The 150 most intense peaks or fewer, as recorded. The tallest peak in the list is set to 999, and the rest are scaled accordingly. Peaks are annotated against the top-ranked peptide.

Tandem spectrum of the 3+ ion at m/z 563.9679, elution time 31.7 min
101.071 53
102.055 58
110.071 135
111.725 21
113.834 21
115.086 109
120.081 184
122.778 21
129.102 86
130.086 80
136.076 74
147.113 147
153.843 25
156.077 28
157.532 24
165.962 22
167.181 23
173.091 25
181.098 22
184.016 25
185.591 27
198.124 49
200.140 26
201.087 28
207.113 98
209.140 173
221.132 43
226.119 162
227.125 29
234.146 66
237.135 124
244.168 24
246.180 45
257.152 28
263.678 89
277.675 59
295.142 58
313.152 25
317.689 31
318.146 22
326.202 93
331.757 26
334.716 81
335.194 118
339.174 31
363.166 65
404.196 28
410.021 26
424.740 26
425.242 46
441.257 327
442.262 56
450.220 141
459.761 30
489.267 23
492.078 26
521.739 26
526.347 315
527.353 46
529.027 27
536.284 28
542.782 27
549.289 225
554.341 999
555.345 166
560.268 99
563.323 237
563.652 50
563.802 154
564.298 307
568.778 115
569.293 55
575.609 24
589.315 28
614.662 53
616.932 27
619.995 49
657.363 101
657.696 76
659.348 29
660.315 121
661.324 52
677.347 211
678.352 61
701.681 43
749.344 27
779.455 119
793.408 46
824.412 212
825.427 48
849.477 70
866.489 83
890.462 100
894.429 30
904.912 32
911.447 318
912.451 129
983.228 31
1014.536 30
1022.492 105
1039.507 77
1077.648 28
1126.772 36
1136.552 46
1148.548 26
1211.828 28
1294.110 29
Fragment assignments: 147.113 [y1] | 234.146 [y2] | 335.194 [y3] | 450.220 [y4] | 549.289 [y5] | 677.347 [y6] | 339.174 [y6^2] | 824.412 [y7] | 911.447 [y8] | 1039.507 [y9] | 1136.552 [y10] | 568.778 [y10^2] | 441.257 [b4] | 221.132 [b4^2] | 554.341 [b5] | 277.675 [b5^2] | 326.202 [b6^2] | 779.455 [b7] | 866.489 [b8] | 129.102 [y1-H2O] | 130.086 [y1-NH3] | 660.315 [y6-NH3] | 404.196 [y7-NH3^2] | 894.429 [y8-NH3] | 1022.492 [y9-NH3] | 560.268 [y10-NH3^2] | 120.081 [b2-NH3^2] | 317.689 [b6-NH3^2] | 424.740 [b8-H2O^2] | 526.347 [a5] | 198.124 [PQ-CO internal] | 226.119 [PQ internal] | 295.142 [PQS-H2O internal] | 313.152 [PQS internal] | 363.166 [QSF internal] | 101.071 [imm. Q] | 227.125 [PQ internal M+1] | 442.262 [b4 M+1] | 527.353 [a5 M+1] | 555.345 [b5 M+1] | 661.324 [y6-NH3 M+1] | 678.352 [y6 M+1] | 912.451 [y8 M+1]
Leading candidate: VRANLPQSFQVDTSK (0.99)
Modifications: none
Elemental formula: C73H120N22O24
Matched intensity: 61%
Species: Homo sapiens
Neutral mass: 1688.882 Da

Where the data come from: organism=Homo sapiens. Which fragmentation method? HCD.